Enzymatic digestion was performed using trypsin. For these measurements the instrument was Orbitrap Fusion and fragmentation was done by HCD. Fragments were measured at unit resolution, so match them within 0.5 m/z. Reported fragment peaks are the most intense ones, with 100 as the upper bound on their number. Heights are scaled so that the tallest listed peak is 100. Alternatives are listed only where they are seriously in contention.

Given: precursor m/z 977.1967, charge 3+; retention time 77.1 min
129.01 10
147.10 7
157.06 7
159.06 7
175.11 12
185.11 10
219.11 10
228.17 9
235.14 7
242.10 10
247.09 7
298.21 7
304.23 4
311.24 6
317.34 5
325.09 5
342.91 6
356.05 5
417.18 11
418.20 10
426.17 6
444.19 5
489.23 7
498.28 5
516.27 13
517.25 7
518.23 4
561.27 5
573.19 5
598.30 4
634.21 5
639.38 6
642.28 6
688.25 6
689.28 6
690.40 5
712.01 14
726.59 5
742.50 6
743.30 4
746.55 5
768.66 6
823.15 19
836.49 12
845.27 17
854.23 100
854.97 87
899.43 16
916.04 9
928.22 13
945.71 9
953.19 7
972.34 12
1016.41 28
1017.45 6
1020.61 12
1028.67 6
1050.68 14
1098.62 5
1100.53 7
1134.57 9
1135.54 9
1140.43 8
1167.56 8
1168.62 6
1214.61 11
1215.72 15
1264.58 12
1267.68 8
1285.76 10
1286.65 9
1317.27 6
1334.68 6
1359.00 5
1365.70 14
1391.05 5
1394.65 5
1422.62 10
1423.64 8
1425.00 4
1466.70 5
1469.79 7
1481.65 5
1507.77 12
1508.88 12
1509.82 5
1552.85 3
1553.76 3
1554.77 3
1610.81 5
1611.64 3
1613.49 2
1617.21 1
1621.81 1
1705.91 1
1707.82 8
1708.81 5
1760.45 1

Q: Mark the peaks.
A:
  147.10 y1+ +K
  159.06 y3++ +GL
  418.20 y4+ +T
  489.23 y5+ +A
  899.43 y9+
  1214.61 y12+ +DAE
  1285.76 y13+ +A
  1422.62 y14+ +H
  712.01 y14++
  1215.72 y23++
  185.11 b2+ +AL
  298.21 b3+ +I
  854.23 b8+
  1167.56 b11+ +ELA
  1394.65 b13+ +VQ
  1507.77 b14+ +I
  823.15 b15++ +H
  1016.41 b19++
  129.01 y1-H2O+
  242.10 y2-H2O+
  1267.68 y13-H2O+
  836.49 b8-H2O+
  157.06 a2+
  916.04 b17++ or y26+++
  1168.62 b11+ iso1
  1286.65 y13+ iso1
  1423.64 y14+ iso1
  1508.88 b14+ iso1

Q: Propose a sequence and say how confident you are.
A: ALIMAPTRELAVQIHADAEPLAEATGLK - firm

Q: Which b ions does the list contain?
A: b2, b3, b8, b11, b13, b14, b15 and b19.

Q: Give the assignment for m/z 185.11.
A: m/z 185.11 is identified as b2+, representing the first 2 residues (AL), charge 1+.

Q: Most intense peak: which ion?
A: The signal at m/z 854.23 corresponds to b8+, namely the first 8 residues (ALIMAPTR), charge 1+.

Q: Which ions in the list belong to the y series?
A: y1, y3, y4, y5, y9, y12, y13, y14 and y23.